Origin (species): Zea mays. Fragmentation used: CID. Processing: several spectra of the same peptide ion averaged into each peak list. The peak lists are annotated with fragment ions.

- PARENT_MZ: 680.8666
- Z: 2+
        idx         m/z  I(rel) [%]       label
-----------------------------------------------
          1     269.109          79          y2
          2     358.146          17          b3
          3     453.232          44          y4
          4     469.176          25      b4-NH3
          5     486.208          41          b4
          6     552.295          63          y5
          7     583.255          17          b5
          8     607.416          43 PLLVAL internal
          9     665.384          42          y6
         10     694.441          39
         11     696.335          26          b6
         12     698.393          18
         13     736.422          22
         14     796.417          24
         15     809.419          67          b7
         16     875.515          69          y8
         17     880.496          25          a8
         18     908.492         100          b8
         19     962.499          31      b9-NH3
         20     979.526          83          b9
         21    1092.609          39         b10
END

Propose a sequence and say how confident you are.
GWNQPLLVALSY
Confidence in the match: firm
Alternative assignments: n/a

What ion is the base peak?
m/z 908.492 corresponds to b8, i.e. the first 8 residues (GWNQPLLV), charge 1+.

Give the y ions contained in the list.
y2, y4, y5, y6 and y8.

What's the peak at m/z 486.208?
Peak at m/z 486.208, assigned b4: the first 4 residues (GWNQ), charge 1+.

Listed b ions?
b3, b4, b5, b6, b7, b8, b9 and b10.